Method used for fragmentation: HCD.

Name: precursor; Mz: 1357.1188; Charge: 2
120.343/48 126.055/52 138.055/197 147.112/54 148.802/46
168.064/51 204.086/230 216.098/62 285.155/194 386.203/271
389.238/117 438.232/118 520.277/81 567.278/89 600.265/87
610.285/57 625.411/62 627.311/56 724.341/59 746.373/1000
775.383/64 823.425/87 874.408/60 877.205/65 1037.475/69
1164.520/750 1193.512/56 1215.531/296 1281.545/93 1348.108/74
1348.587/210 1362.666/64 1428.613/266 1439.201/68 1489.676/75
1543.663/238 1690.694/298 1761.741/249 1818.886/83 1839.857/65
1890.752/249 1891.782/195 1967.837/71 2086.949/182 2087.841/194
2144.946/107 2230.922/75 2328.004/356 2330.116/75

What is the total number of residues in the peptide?
Peptide length = 24 residues.

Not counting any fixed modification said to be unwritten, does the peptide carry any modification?
None to report.

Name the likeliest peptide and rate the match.
VANTPSGPVEAFDFDEYQPEMLEK, 99%

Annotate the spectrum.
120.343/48 [unknown] 126.055/52 [unknown] 138.055/197 [unknown] 147.112/54 [y1] 148.802/46 [unknown]
168.064/51 [unknown] 204.086/230 [unknown] 216.098/62 [internal-NT] 285.155/194 [b3] 386.203/271 [b4]
389.238/117 [y3] 438.232/118 [internal-PSGPV] 520.277/81 [y4] 567.278/89 [internal-PSGPVE] 600.265/87 [internal-PEMLE]
610.285/57 [b7-NH3] 625.411/62 [unknown] 627.311/56 [b7] 724.341/59 [unknown] 746.373/1000 [y6]
775.383/64 [unknown] 823.425/87 [b9] 874.408/60 [unknown] 877.205/65 [unknown] 1037.475/69 [unknown]
1164.520/750 [y20^2] 1193.512/56 [unknown] 1215.531/296 [unknown] 1281.545/93 [y10] 1348.108/74 [precursor-H2O^2]
1348.587/210 [precursor-NH3^2] 1362.666/64 [unknown] 1428.613/266 [y11] 1439.201/68 [unknown] 1489.676/75 [unknown]
1543.663/238 [y12] 1690.694/298 [unknown] 1761.741/249 [y14] 1818.886/83 [unknown] 1839.857/65 [unknown]
1890.752/249 [unknown] 1891.782/195 [unknown] 1967.837/71 [b18] 2086.949/182 [y17] 2087.841/194 [unknown]
2144.946/107 [unknown] 2230.922/75 [unknown] 2328.004/356 [y20] 2330.116/75 [unknown]

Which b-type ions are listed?
b3, b4, b7, b9 and b18.